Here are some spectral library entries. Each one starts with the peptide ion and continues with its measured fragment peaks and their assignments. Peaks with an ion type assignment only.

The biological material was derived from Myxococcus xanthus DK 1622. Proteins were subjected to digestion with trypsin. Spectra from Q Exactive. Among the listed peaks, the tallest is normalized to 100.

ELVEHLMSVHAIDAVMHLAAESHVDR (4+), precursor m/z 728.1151
201.123	51	int(VE-CO)
215.139	57	a2
229.119	15	int(VE)
243.134	40	b2
251.150	12	int(HL)
567.788	18	y10++
579.291	11	b10-H2O++
588.298	18	b10++
613.303	27	y5
614.811	12	b11-H2O++
623.814	14	b11++
633.309	11	y11++
638.321	15	b17+++
667.581	9	y24++++
718.356	12	y13++
721.387	8	b6
723.609	17	prec-H2O++++
723.863	38	prec-NH3++++
724.116	35	prec-NH3++++ 13C
737.869	10	b13++
738.369	17	b13++ 13C
742.348	18	y6
764.383	18	b14-H2O++
773.390	26	b14++
775.873	16	y14++
813.384	45	y7
813.738	10	y22+++
813.918	14	b15-H2O++
822.925	42	b15++
832.415	20	y15++
834.410	10	b7-H2O
856.756	9	y23+++
867.933	29	y16++
884.421	100	y8
888.436	9	b16++
921.447	9	b8-H2O
936.456	11	y17++
939.461	10	b8
997.503	41	y9
1020.515	20	b9-H2O
1134.557	15	y10
1265.612	9	y11
ID confidence: very likely, 90%
Also possible: ELVEHLM[Oxidation]AVHAIDAVMHLAAESHVDR (long shot, 10%)

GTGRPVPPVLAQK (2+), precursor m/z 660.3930
101.071	74	imm. Q
129.103	97	y1-H2O
130.087	55	y1-NH3
147.113	100	y1
159.076	16	b2
257.160	35	y2-H2O
258.144	57	y2-NH3
275.171	37	y2
333.190	21	b7++
346.208	42	y3
372.198	17	b4
381.717	32	b8++
431.252	38	b9++
459.292	27	y4
487.793	36	b10++
523.315	21	b11++
540.326	15	a6
568.322	32	b6
651.889	24	prec-NH3++
752.464	29	y7
833.499	18	a9
861.494	63	b9
974.581	38	b10
1017.623	24	a11
1045.617	65	b11
1173.671	22	b12
ID confidence: near certain, 99%

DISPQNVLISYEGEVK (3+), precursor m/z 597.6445
129.102	38	y1-H2O
130.086	9	y1-NH3
136.076	42	imm. Y
147.113	15	y1
157.097	12	int(SP-CO)
167.081	7	int(SP-H2O)
185.092	16	int(SP)
187.072	6	int(EG)
199.180	14	int(LI-CO)
201.123	100	a2
223.107	14	int(SY-CO)
226.118	21	int(PQ)
227.175	9	int(LI)
229.119	30	b2
246.181	16	y2
251.102	7	int(SY)
280.165	6	int(ISP-H2O)
298.175	4	int(ISP)
340.161	20	int(PQN)
427.191	9	int(SPQN)
432.244	18	y4
439.230	10	int(PQNV)
561.286	19	y5
655.305	8	b6
724.352	14	y6
754.369	13	b7
811.381	49	y7
924.464	31	y8
1037.551	17	y9
ID confidence: near certain, 99%

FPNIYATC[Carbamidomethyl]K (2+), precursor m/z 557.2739
84.082	17	imm. K-NH3
86.097	69	imm. L/I
87.056	10	imm. N
120.081	100	imm. F
129.102	27	y1-H2O
130.087	10	y1-NH3
133.043	7	imm. C(cam)
136.076	80	imm. Y
147.113	17	y1
184.108	5	int(PN-CO)
200.139	9	int(NI-CO)
212.103	31	int(PN)
217.134	15	a2
228.134	8	int(NI)
235.108	7	int(YA)
245.129	9	b2
307.143	15	y2
325.189	8	int(PNI)
359.169	7	b3
408.190	16	y3
475.229	4	y8-NH3++
479.228	19	y4
483.739	16	y8++
642.292	26	y5
755.376	13	y6
852.394	4	y7-NH3
869.416	21	y7
966.472	7	y8
ID confidence: near certain, 99%

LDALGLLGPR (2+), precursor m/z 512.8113
86.097	100	imm. L/I
112.087	2	imm. R-NH3
143.118	4	int(LG-CO)
157.134	15	int(AL-CO)
171.113	6	int(LG)
175.119	6	y1
185.128	10	int(AL)
187.071	2	int(DA)
199.181	2	int(LL-CO)
201.123	24	a2
227.175	3	int(LL)
229.118	72	b2
242.150	4	int(ALG)
255.146	5	y2-NH3
272.161	4	a3
282.145	3	b3-H2O
284.197	4	int(LGL)
300.155	42	b3
312.166	9	y3-NH3
329.193	20	y3
355.234	2	int(ALGL)
357.177	4	int(DALG)
385.247	3	a4
413.239	4	b4
425.246	4	y4-NH3
442.277	19	y4
470.261	2	b5
555.359	8	y5
583.343	1	b6
595.351	2	y6-NH3
612.383	62	y6
725.466	18	y7
796.503	31	y8
911.530	18	y9
ID confidence: near certain, 99%